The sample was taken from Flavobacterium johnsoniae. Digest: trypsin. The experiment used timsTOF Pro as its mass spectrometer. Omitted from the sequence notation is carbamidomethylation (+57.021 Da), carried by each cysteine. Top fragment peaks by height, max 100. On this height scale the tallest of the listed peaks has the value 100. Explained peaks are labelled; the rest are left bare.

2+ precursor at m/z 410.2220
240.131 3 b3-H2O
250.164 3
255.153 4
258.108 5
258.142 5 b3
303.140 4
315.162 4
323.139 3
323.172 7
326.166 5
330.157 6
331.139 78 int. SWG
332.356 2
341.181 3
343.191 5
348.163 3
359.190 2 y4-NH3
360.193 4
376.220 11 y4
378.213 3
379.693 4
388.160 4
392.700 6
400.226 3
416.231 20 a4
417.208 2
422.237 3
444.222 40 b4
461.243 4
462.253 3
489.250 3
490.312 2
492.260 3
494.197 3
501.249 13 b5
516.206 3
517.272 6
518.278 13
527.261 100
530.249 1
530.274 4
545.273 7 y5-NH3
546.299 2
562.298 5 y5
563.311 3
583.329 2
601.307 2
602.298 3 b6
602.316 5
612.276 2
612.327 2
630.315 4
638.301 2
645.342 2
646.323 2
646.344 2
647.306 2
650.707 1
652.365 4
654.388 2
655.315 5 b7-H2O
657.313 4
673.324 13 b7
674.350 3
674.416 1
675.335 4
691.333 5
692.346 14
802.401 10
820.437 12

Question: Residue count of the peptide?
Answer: The peptide has 8 residues.

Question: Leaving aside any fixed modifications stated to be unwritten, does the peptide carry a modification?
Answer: No, none.

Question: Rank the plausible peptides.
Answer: GLSWGTAK, fairly high, 90%